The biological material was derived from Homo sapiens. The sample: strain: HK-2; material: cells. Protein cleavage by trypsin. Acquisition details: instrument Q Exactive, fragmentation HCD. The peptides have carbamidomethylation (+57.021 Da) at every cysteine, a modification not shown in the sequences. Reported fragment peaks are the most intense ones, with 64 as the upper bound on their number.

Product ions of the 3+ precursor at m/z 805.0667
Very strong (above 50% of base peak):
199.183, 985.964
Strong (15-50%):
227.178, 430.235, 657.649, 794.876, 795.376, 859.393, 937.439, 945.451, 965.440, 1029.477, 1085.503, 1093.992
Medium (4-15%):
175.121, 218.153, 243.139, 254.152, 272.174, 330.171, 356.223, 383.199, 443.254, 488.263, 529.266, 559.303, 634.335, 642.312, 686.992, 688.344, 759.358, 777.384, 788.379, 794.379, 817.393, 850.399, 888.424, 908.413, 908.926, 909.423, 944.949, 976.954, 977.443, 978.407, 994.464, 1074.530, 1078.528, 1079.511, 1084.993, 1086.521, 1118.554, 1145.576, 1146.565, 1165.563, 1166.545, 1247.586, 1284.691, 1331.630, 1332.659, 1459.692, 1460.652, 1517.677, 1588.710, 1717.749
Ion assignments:
m/z 175.121: y1
m/z 199.183: a2
m/z 227.178: b2
m/z 243.139: LE internal
m/z 254.152: PGV internal
m/z 330.171: LES internal
m/z 356.223: b3
m/z 383.199: PGVE internal
m/z 443.254: b4
m/z 488.263: y5
m/z 559.303: y6
m/z 688.344: y7
m/z 759.358: y15^2
m/z 794.876: y16^2
m/z 795.376: y16^2 isotope
m/z 817.393: y8
m/z 850.399: y17-H2O^2
m/z 859.393: y17^2
m/z 908.926: y18^2
m/z 909.423: y18^2 isotope
m/z 937.439: y19^2
m/z 976.954: y20-H2O^2
m/z 977.443: y20-NH3^2
m/z 985.964: y20^2
m/z 1029.477: y21^2
m/z 1074.530: y10
m/z 1084.993: y22-H2O^2
m/z 1085.503: y22-NH3^2
m/z 1093.992: y22^2
m/z 1145.576: y11
m/z 1331.630: y13
m/z 1460.652: y14
m/z 1517.677: y15
m/z 1588.710: y16
Plausible peptides: {"LLESPGVEAGEGEAEKEEAGAQGR": "very high"}
Formula: C99H161N29O41
Calculated mass: 2412.1405 Da
Mass error: +15.6 ppm
Bond coverage: 17 of 23
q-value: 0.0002
Protein: Phostensin (PPP1R18, Q6NYC8)
Organism: Homo sapiens
Order not shown by the fragments: G12-E13, E15-K16, G20-G23